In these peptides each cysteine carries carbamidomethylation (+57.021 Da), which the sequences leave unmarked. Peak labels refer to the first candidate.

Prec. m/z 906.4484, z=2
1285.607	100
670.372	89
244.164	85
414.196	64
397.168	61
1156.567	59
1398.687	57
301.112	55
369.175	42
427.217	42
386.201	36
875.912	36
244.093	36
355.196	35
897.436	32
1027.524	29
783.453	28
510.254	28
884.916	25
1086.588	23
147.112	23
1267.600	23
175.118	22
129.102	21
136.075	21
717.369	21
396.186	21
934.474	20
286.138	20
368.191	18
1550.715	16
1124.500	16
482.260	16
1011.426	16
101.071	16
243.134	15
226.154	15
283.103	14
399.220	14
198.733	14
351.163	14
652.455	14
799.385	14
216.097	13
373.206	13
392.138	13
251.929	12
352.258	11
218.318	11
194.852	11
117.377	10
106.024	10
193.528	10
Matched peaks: y1 at 147.11; y2 at 244.16; y3 at 373.21; y6 at 670.37; y7 at 783.45; y9 at 1027.52; y10 at 1156.57; y11 at 1285.61; y12 at 1398.69; b2 at 244.09; b3 at 301.11; b4 at 414.20; y1-18 at 129.10; y2-18 at 226.15; y3-18 at 355.20; y11-18 at 1267.60; b3-18 at 283.10; b4-18 at 396.19; b4-17 at 397.17; b5-17 at 510.25; b9-18 at 1011.43; b10-18 at 1124.50; b14-18 at 1550.72; a1 at 101.07; a2 at 216.10; a4 at 386.20; precursor-18^2 at 897.44; int(IE) at 243.13; int(DGL) at 286.14; int(DGLI) at 399.22; int(PSLE) at 427.22
Call: QDGLIEEEDIPSLEPK
Est. probability: 99%
Mods: none; Molecular formula: C78H126N18O31; Calculated mass: 1810.8836 Da; Precursor error: -0.8 ppm; Matched intensity: 74%; Backbone bonds with an ion: 11 of 15; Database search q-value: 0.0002; From protein: Uncharacterized protein LOC116294664 isoform X1 (LOC116294664, A0A6P8HZX9); Location: 537-552

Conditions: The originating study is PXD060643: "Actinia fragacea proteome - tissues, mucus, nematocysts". The specimen is from Actinia fragacea. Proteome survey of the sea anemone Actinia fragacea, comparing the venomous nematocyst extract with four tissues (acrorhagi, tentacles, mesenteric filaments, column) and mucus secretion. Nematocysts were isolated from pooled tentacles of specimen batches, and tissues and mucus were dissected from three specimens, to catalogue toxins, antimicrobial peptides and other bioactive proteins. Conditions of this sample: extract: SDT buffer protein extract, trypsin digest. The protein sample was treated with trypsin for digestion. Analysis was carried out on Q Exactive HF.